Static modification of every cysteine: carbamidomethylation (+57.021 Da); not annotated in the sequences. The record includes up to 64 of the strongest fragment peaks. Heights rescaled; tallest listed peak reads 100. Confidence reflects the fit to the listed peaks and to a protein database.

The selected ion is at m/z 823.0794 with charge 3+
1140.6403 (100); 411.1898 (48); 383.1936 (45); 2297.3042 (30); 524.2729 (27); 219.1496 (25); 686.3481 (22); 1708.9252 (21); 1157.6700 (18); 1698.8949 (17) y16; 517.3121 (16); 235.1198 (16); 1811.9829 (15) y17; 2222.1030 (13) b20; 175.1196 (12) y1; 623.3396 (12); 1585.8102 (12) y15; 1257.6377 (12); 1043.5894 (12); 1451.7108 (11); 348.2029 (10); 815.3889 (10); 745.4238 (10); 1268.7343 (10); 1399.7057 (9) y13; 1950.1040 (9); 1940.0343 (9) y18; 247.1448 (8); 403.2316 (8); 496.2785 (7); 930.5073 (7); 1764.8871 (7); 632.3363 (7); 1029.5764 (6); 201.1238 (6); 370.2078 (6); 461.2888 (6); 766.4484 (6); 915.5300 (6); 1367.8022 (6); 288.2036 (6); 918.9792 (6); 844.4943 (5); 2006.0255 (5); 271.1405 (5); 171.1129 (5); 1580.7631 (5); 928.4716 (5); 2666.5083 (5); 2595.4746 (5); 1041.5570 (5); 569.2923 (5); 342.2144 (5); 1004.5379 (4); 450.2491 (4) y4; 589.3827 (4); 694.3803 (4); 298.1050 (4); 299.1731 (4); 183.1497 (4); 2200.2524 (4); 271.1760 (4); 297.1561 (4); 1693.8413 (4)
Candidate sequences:
1. EDPWQLLSVPGVRPEQADGFAR [0.90]
Modified residues: none | Elemental formula: C110H167N31O34 | Intensity explained: 12% | Cleavages seen: 8 of 21 | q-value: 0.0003 | Source protein: Exonuclease V subunit alpha (SRIMR7_33185, A0ABY3ZA34) | Residues: 237-258 | Protein's organism: Streptomyces rimosus

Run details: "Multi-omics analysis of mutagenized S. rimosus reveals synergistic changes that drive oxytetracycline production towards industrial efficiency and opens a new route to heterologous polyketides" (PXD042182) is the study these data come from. Taxon: Streptomyces rimosus subsp. rimosus. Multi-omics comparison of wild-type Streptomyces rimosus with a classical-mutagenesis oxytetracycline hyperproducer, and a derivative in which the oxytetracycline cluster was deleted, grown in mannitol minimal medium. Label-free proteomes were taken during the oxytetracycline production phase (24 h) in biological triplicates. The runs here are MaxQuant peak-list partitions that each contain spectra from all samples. Sample conditions: material: cells. Enzymatic digestion was performed using trypsin. What were the spectra measured on? Q Exactive HF. Fragments with a clear isotope pattern were recalculated as singly charged ions.